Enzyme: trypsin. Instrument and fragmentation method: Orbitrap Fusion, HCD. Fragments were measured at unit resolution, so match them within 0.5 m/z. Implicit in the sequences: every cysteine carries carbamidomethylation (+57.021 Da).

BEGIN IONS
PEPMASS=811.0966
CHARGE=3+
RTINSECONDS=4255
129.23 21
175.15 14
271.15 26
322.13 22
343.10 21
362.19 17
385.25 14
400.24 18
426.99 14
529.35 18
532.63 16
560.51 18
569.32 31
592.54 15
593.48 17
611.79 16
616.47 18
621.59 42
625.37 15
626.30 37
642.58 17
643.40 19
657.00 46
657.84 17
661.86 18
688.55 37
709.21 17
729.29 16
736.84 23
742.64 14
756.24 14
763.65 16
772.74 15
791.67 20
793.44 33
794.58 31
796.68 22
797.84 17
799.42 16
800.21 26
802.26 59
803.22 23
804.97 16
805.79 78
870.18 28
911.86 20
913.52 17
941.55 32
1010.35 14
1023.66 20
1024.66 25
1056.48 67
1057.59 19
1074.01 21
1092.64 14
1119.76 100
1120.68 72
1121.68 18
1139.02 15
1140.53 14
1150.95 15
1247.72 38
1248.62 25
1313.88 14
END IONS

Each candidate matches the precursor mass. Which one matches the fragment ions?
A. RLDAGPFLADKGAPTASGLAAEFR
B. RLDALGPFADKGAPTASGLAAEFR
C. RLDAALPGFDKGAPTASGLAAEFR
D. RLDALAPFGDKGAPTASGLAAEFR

B. Looking at matched b and y ions, we get 19 for A, 21 for B, 18 for C and 18 for D.

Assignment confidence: high
Identified fragments: {"y1+": 175.15, "y2+": 322.13, "b7++": 362.19, "b3+": 385.25, "y11++": 560.51, "b5+": 569.32, "b12++": 621.59, "b6+": 626.30, "b13++": 657.00, "y14++": 688.55, "b15++": 756.24, "b16++": 791.67, "a9+": 913.52, "b9+": 941.55, "b10+": 1056.48, "b10+ 13C": 1057.59, "y11+": 1119.76, "y11+ 13C": 1120.68, "y13+": 1247.72, "y13+ 13C": 1248.62}